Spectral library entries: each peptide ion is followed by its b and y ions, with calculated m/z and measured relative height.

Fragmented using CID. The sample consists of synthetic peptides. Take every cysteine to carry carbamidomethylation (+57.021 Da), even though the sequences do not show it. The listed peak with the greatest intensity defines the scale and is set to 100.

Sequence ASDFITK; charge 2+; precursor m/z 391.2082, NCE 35
> 147.1128 5.0 "y1"
> 159.0764 26.0 "b2"
> 248.1605 13.0 "y2"
> 274.1034 6.0 "b3"
> 312.1736 2.0 "y5++"
> 355.6896 6.0 "y6++"
> 361.2445 14.0 "y3"
> 421.1718 4.0 "b4"
> 508.3130 19.0 "y4"
> 534.2559 9.0 "b5"
> 623.3399 100.0 "y5"
> 635.3035 7.0 "b6"
> 710.3719 27.0 "y6"

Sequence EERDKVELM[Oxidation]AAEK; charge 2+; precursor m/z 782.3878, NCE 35
> 276.1554 3.0 "y2"
> 347.1925 5.0 "y3"
> 415.1936 5.0 "b3"
> 418.2296 10.0 "y4"
> 443.7169 2.0 "b7++"
> 517.7812 1.0 "y9++"
> 530.2205 16.0 "b4"
> 565.2650 7.0 "y5"
> 573.7766 1.0 "b9++"
> 609.2952 4.0 "b10++"
> 644.8137 6.0 "b11++"
> 653.3452 23.0 "y11++"
> 658.3155 6.0 "b5"
> 678.3491 14.0 "y6"
> 709.3350 35.0 "b12++"
> 717.8665 100.0 "y12++"
> 757.3839 10.0 "b6"
> 807.3917 5.0 "y7"
> 886.4265 17.0 "b7"
> 906.4601 5.0 "y8"
> 999.5106 11.0 "b8"
> 1034.5551 15.0 "y9"
> 1146.5459 6.0 "b9"
> 1149.5820 5.0 "y10"
> 1217.5830 6.0 "b10"
> 1288.6201 8.0 "b11"
> 1417.6627 4.0 "b12"

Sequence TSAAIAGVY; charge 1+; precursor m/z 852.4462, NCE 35
> 331.1612 1.0 "b4"
> 409.2082 2.0 "y4"
> 444.2453 6.0 "b5"
> 515.2824 7.0 "b6"
> 522.2922 4.0 "y5"
> 572.3038 8.0 "b7"
> 593.3293 1.0 "y6"
> 664.3665 2.0 "y7"
> 671.3723 100.0 "b8"

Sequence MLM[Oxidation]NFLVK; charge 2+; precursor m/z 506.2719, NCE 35
> 147.1128 2.0 "y1"
> 245.1318 17.0 "b2"
> 246.1812 10.0 "y2"
> 359.2653 4.0 "y3"
> 384.2097 4.0 "y6++"
> 392.1672 5.0 "b3"
> 440.7517 27.0 "y7++"
> 620.3766 19.0 "y5"
> 653.2786 3.0 "b5"
> 766.3626 8.0 "b6"
> 767.4120 100.0 "y6"
> 865.4310 12.0 "b7"
> 880.4961 20.0 "y7"

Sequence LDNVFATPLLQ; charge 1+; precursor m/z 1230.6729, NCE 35
> 470.2973 33.0 "y4"
> 571.3450 12.0 "y5"
> 589.2980 1.0 "b5"
> 642.3821 2.0 "y6"
> 660.3351 1.0 "b6"
> 761.3828 35.0 "b7"
> 789.4505 8.0 "y7"
> 888.5189 2.0 "y8"
> 971.5197 26.0 "b9"
> 1084.6038 100.0 "b10"
> 1117.5887 5.0 "y10"

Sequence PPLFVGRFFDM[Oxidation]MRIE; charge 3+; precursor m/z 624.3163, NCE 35
> 308.1969 2.9 "b3"
> 384.2318 2.9 "b7++"
> 455.2653 2.9 "b4"
> 531.3002 2.9 "b9++"
> 554.3337 5.9 "b5"
> 588.8137 50.0 "b10++"
> 659.3076 17.7 "y10++"
> 695.3215 23.5 "y5"
> 708.8417 32.3 "y11++"
> 782.3760 100.0 "y12++"
> 810.3484 2.9 "y6"
> 838.9180 58.8 "y13++"
> 887.4444 94.1 "y14++"

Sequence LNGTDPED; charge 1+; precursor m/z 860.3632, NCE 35
> 360.1401 80.0 "y3"
> 475.1671 26.0 "y4"
> 501.2303 100.0 "b5"
> 576.2148 4.0 "y5"
> 598.2831 2.0 "b6"
> 633.2362 27.0 "y6"
> 727.3257 61.0 "b7"
> 747.2792 7.0 "y7"

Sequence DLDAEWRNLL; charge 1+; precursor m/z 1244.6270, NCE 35
> 515.3300 1.0 "y4"
> 544.2249 1.0 "b5"
> 701.4093 46.0 "y5"
> 730.3043 2.0 "b6"
> 830.4519 2.0 "y6"
> 886.4053 8.0 "b7"
> 901.4890 100.0 "y7"
> 1000.4483 6.0 "b8"
> 1016.5160 8.0 "y8"
> 1113.5323 9.0 "b9"
> 1129.6000 69.0 "y9"

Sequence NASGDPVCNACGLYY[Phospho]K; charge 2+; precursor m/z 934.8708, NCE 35
> 390.1425 21.0 "y2"
> 445.1678 16.0 "b5"
> 542.2205 4.0 "b6"
> 553.2058 33.0 "y3"
> 614.7300 3.0 "y9++"
> 641.2889 21.0 "b7"
> 666.2899 8.0 "y4"
> 712.7905 68.0 "y11++"
> 723.3113 25.0 "y5"
> 770.3040 12.0 "y12++"
> 798.8148 28.0 "y13++"
> 801.3196 14.0 "b8"
> 842.3307 63.0 "y14++"
> 877.8493 22.0 "y15++"
> 883.3420 24.0 "y6"
> 915.3625 9.0 "b9"
> 954.3791 20.0 "y7"
> 986.3996 10.0 "b10"
> 1068.4220 25.0 "y8"
> 1146.4303 11.0 "b11"
> 1203.4518 4.0 "b12"
> 1228.4526 41.0 "y9"
> 1316.5358 17.0 "b13"
> 1327.5211 3.0 "y10"
> 1424.5739 100.0 "y11"
> 1479.5991 16.0 "b14"
> 1539.6008 5.0 "y12"
> 1596.6222 10.0 "y13"
> 1683.6543 4.0 "y14"
> 1722.6288 4.0 "b15"

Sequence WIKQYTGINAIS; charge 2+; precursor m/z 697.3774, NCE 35
> 219.1339 2.0 "y2"
> 300.1707 10.0 "b2"
> 404.2140 4.0 "y4"
> 428.2656 3.0 "b3"
> 495.7740 2.0 "b8++"
> 517.2980 2.0 "y5"
> 547.7957 3.0 "y10++"
> 552.7955 9.0 "b9++"
> 556.3242 7.0 "b4"
> 574.3195 20.0 "y6"
> 588.3140 70.0 "b10++"
> 604.3377 4.0 "y11++"
> 644.8561 100.0 "b11++"
> 675.3672 26.0 "y7"
> 719.3875 13.0 "b5"
> 820.4352 16.0 "b6"
> 838.4305 5.0 "y8"
> 877.4567 5.0 "b7"
> 966.4891 7.0 "y9"
> 990.5407 35.0 "b8"
> 1094.5841 23.0 "y10"
> 1104.5836 7.0 "b9"
> 1175.6207 25.0 "b10"

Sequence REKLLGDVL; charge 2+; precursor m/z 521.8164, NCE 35
> 231.1703 7.0 "y2"
> 286.1510 8.0 "b2"
> 320.7107 1.0 "b5++"
> 349.2214 8.0 "b6++"
> 403.2187 1.0 "y4"
> 406.7349 57.0 "b7++"
> 414.2459 8.0 "b3"
> 456.2691 100.0 "b8++"
> 527.3300 6.0 "b4"
> 629.3868 1.0 "y6"
> 640.4141 21.0 "b5"
> 697.4355 8.0 "b6"
> 812.4625 19.0 "b7"
> 911.5309 3.0 "b8"

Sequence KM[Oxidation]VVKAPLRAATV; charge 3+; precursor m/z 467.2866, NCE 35
> 219.1339 9.0 "y2"
> 259.1583 2.0 "y5++"
> 276.1376 1.0 "b2"
> 290.1711 2.0 "y3"
> 301.6884 2.0 "b5++"
> 337.2069 25.0 "b6++"
> 361.2082 1.0 "y4"
> 364.2267 100.0 "y7++"
> 375.2061 2.0 "b3"
> 385.7333 4.0 "b7++"
> 399.7452 38.0 "y8++"
> 442.2753 3.0 "b8++"
> 474.2745 12.0 "b4"
> 513.3269 3.0 "y10++"
> 517.3093 8.0 "y5"
> 520.3259 3.0 "b9++"
> 555.8444 4.0 "b10++"
> 562.8611 12.0 "y11++"
> 591.3630 31.0 "b11++"
> 602.3694 35.0 "b5"
> 630.3933 13.0 "y6"
> 636.3788 84.0 "y12++"
> 641.8868 69.0 "b12++"
> 673.4066 22.0 "b6"
> 727.4461 64.0 "y7"
> 798.4832 15.0 "y8"
> 926.5782 1.0 "y9"

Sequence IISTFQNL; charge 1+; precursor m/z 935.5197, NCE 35
> 314.2074 2.0 "b3"
> 374.2034 48.5 "y3"
> 415.2551 5.1 "b4"
> 521.2719 33.3 "y4"
> 562.3235 33.3 "b5"
> 622.3195 39.4 "y5"
> 690.3821 77.8 "b6"
> 709.3515 97.0 "y6"
> 804.4250 100.0 "b7"
> 822.4356 12.1 "y7"